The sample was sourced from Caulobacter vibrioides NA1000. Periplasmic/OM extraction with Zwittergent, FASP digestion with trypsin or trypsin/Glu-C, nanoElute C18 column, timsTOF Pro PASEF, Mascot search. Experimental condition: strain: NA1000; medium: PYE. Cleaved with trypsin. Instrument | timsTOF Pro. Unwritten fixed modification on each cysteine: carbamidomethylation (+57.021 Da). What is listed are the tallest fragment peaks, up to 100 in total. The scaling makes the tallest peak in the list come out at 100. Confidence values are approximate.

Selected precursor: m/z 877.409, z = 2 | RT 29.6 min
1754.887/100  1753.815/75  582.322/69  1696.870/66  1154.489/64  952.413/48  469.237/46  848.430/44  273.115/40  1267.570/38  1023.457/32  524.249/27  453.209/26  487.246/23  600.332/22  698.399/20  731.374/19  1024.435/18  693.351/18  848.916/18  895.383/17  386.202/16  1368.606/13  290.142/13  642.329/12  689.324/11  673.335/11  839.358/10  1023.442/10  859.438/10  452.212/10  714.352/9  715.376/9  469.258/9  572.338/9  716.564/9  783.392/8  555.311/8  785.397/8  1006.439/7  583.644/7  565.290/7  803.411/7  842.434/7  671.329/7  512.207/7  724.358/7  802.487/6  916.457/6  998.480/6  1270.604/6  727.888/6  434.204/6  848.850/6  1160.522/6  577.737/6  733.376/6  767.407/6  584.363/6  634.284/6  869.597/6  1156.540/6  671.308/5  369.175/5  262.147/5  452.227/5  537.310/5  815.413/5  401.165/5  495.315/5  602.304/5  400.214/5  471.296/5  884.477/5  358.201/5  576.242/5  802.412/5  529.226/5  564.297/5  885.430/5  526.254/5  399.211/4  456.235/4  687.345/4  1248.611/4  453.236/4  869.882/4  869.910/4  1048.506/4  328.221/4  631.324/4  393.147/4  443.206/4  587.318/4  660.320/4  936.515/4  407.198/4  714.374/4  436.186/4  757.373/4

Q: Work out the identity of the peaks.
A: 290.14 (y2 +DR) | 453.21 (y3 +Y) | 524.25 (y4 +A) | 895.38 (y8) | 952.41 (y9 +G) | 1023.44 (y10 +A) | 1154.49 (y11 +M) | 1267.57 (y12 +I) | 634.28 (y12^2) | 1368.61 (y13 +T) | 273.12 (b3 +SGQ) | 386.20 (b4 +L) | 487.25 (b5 +T) | 600.33 (b6 +I) | 731.37 (b7 +M) | 802.41 (b8 +A) | 859.44 (b9 +G) | 916.46 (b10 +G) | 436.19 (y3-NH3) | 1006.44 (y10-NH3) | 369.18 (b4-NH3) | 469.24 (b5-H2O) | 582.32 (b6-H2O) | 714.35 (b7-NH3) | 785.40 (b8-NH3) | 572.34 (a6) | 1753.82 (parent) | 328.22 (internal LTI) | 434.20 (internal QAAY)

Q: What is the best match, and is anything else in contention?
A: SGQLTIMAGGDQAAYDR (99%)

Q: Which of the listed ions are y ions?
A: y2, y3, y4, y8, y9, y10, y11, y12 and y13.